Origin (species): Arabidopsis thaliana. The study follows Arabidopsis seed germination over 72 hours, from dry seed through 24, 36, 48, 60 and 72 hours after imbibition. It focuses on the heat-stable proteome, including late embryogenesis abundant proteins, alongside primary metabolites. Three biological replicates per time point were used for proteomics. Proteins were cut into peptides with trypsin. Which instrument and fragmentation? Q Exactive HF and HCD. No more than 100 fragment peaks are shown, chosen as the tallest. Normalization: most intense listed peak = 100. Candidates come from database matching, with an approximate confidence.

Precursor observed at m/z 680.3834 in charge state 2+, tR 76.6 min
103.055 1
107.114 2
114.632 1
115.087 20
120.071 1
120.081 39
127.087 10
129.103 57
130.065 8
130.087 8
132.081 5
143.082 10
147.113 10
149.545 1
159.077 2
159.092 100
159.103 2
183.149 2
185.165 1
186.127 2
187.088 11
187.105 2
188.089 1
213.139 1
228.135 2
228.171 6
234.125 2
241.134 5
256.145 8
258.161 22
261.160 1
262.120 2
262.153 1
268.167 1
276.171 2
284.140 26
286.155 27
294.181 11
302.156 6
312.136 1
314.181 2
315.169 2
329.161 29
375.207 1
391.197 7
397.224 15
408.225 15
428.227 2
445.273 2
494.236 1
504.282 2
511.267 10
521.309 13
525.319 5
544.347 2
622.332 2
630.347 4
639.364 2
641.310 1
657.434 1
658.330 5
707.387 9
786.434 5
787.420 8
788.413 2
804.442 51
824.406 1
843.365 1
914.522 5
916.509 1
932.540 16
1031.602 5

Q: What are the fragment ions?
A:
- 147.113: y1 +K
- 294.181: y2 +F
- 408.225: y3 +N
- 521.309: y4 +L
- 707.387: y5 +W
- 804.442: y6 +P
- 932.540: y7 +K
- 1031.602: y8 +V
- 143.082: b1 +(+43.01)-V
- 329.161: b2 +W
- 428.227: b3 +V
- 129.103: y1-18
- 130.087: y1-17
- 276.171: y2-18
- 391.197: y3-17
- 504.282: y4-17
- 787.420: y6-17
- 115.087: a1
- 228.135: int LN
- 228.171: int VK
- 234.125: int NF-28
- 256.145: int PW-28
- 258.161: int WV-28
- 262.120: int NF
- 284.140: int PW
- 286.155: int WV
- 397.224: int PWL
- 511.267: int PWLN
- 525.319: int KPWL
- 120.081: immonium F
- 159.092: immonium W

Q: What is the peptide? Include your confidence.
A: {"(+43.01)-VWVKPWLNFK": "good"}

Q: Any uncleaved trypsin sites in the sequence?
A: No site was missed.